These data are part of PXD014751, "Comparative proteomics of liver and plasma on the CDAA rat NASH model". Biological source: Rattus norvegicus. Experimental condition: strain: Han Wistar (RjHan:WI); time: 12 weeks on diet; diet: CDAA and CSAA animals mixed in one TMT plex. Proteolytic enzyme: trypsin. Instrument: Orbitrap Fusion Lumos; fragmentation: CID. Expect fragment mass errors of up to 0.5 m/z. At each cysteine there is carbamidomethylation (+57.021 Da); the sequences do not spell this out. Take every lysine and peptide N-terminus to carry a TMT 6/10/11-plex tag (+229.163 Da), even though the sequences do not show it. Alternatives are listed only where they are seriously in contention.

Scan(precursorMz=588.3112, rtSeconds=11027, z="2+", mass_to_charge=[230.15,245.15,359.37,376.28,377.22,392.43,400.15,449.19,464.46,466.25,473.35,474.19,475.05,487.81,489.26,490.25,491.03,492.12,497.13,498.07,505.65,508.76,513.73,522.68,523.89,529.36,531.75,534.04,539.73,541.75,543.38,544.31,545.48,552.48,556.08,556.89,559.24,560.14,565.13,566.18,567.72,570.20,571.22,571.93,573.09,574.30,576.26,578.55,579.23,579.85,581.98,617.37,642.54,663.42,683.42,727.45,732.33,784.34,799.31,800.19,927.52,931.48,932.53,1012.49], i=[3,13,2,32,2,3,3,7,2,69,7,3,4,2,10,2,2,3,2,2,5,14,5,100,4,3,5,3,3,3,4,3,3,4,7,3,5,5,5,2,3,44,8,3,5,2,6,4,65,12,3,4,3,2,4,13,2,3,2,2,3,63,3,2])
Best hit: VDDPAGM(ox)LL, 0.98
Mods: oxidation on M7
Calculated monoisotopic mass: 1174.6107 Da
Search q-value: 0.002
Protein match: TAP binding protein (Tapbp, A0ABK0LGP5)
Residues: 120-128
Species: Rattus norvegicus
Neutral mass: 1174.608 Da
Cleavage: one end was not made by the enzyme
Fragment matches:
ion	m/z
y2 +LL	245.15
y4 +GM(ox)	449.19
y6 +PA	617.37
y7 +D	732.33
b3 +VDD	559.24
b5 +PA	727.45
b6 +G	784.34
b7 +M(ox)	931.48
prec-H2O^2+	579.23
b7 isotope	932.53